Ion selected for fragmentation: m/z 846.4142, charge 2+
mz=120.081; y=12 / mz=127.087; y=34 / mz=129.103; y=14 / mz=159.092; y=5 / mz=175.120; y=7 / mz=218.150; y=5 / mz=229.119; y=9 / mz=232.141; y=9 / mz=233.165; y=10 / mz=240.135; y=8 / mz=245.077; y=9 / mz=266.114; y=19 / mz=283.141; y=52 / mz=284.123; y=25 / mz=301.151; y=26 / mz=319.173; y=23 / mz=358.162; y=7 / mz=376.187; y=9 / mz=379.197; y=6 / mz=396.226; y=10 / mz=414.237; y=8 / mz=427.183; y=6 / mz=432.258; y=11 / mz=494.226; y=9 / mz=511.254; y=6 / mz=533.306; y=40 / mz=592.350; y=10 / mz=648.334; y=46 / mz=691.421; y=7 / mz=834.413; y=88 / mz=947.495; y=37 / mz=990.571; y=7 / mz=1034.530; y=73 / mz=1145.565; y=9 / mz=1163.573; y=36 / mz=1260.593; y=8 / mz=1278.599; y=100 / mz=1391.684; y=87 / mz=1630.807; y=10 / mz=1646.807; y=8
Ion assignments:
W immonium 159.092
y1 175.120
int. ID 229.119
y2 232.141
int. DE 245.077
b2-18 283.141
b2-17 284.123
b2 301.151
y3 319.173
int. IDE 358.162
b3-18 396.226
b3 414.237
y4 432.258
b4-18 511.254
y5 533.306
y6 648.334
y7 834.413
y8 947.495
y9 1034.530
y10-18 1145.565
y10 1163.573
y11 1278.599
y12 1391.684
Peptide matches:
1) EK[Carbamyl]IDESLWDTLSGR - 75%
2) [Carbamyl]-EKIDESLWDTLSGR - 10%
Too few site-determining ions to place the modification firmly.
Measured neutral mass: 1690.814 Da

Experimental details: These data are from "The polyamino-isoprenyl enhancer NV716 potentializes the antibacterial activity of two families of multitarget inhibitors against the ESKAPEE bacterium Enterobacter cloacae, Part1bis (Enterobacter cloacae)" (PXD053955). The sample material stems from Enterobacter cloacae. The sample: strain: ATCC 23355; material: cell lysate; extract: streptavidin enrichment of click-labelled proteins. Digestion of the proteins employed trypsin. The instrument used was Q Exactive Plus. The peak lists were processed by MaxQuant, which moves fragments of known charge to their 1+ m/z.